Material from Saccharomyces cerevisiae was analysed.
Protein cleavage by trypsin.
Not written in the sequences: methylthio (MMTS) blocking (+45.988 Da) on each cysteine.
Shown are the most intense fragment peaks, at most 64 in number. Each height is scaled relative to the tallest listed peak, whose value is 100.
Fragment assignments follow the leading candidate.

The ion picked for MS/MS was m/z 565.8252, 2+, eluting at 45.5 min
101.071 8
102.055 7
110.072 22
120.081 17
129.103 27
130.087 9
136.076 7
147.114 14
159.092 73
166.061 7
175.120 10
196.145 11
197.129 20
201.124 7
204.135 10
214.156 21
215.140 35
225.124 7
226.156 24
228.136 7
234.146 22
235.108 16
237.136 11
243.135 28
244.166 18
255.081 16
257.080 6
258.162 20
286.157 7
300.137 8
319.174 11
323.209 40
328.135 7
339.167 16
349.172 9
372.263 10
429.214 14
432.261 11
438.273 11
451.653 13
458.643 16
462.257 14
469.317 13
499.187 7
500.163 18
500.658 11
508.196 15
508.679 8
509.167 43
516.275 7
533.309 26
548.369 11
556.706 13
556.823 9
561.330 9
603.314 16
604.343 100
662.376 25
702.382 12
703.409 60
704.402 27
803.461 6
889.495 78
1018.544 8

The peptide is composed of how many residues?
It has 10 residues.

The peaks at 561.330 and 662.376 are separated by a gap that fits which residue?
The interval measures 101.046 and matches threonine (T), residue mass 101.048.

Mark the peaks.
147.114: y1 +K | 234.146: y2 +S | 349.172: y3 +D | 462.257: y4 +L | 561.330: y5 +V | 662.376: y6 +T | 889.495: y8 +NI | 129.103: y1-18 | 130.087: y1-17 | 225.124: b2-17 | 339.167: b3-17 | 101.071: a1 | 214.156: a2 | 556.823: precursor-18^2

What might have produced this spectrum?
QINITVLDSK
Estimated confidence: 0.99
Competing matches: none

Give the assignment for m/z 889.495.
What appears at m/z 889.495 is y8, namely the last 8 residues (NITVLDSK), charge 1+.

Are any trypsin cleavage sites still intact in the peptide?
None.